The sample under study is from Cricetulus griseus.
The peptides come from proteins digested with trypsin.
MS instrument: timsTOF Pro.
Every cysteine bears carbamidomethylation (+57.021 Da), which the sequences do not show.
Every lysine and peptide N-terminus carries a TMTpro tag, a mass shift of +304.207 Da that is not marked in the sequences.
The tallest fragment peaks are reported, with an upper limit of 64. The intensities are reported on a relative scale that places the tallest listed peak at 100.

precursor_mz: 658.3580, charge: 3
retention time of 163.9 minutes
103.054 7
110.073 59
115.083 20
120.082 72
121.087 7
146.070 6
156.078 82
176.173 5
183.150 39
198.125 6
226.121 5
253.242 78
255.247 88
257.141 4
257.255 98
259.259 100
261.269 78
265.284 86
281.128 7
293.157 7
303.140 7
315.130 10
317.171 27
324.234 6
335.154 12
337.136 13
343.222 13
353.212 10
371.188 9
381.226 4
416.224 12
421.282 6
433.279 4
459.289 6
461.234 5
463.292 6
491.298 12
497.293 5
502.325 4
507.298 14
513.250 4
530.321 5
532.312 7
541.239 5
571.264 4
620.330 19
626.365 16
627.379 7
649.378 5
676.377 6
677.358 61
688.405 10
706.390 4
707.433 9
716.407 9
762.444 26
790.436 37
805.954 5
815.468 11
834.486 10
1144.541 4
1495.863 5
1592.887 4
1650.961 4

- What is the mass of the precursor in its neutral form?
  1972.052 Da, which is the difference m/z − 1.00728 multiplied by 3.

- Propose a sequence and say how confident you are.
  - WEGLPQQGFPIIFH (confident, 99%)

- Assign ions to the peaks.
  - 110.073: H immonium
- 120.082: F immonium
- 121.087: F immonium 13C
- 156.078: y(1)
- 303.140: y(2)
- 416.224: y(3)
- 463.292: a(1)
- 491.298: b(1)
- 620.330: b(2)
- 626.365: y(5)
- 677.358: b(3)
- 762.444: a(4)
- 790.436: b(4)

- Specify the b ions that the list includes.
  b1, b2, b3 and b4.